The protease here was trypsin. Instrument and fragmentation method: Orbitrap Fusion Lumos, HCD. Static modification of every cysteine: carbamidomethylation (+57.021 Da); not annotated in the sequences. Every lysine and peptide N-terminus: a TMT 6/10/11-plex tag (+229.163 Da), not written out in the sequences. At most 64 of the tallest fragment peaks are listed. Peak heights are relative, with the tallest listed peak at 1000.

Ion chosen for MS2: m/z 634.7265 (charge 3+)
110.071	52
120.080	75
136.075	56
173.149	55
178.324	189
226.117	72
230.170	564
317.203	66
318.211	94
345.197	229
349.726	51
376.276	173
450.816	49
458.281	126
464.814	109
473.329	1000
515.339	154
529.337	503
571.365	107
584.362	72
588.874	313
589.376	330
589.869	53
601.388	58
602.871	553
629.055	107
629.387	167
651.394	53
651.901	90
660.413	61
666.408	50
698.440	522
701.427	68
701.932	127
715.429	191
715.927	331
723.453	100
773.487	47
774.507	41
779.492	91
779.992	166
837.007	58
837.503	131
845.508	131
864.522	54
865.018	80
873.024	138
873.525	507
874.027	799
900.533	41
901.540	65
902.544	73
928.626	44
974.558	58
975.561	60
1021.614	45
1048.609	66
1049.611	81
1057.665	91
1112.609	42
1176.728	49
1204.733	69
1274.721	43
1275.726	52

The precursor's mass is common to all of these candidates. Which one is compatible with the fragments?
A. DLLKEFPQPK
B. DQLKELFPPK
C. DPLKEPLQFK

A fits best. Matched b and y ions: 20 for A, 5 for B and 4 for C.

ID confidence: firm, 99%
Peak labels: 120.080 = imm(F), 226.117 = int. PQ, 230.170 = whole tag, 317.203 = a1, 345.197 = b1, 349.726 = y4 2+, 376.276 = y1, 458.281 = b2, 464.814 = b4 2+, 473.329 = y2, 529.337 = b5 2+, 571.365 = b3, 584.362 = y3-NH3, 601.388 = y3, 602.871 = b6 2+, 629.055 = prec-NH3 3+, 629.387 = prec-NH3 3+ iso1, 651.394 = b7 2+, 666.408 = y7 2+, 698.440 = y4, 715.429 = b8 2+, 715.927 = b8 2+ iso1, 779.492 = y9 2+, 779.992 = y9 2+ iso1, 845.508 = y5, 928.626 = b4, 974.558 = y6, 975.561 = y6 iso1, 1057.665 = b5, 1204.733 = b6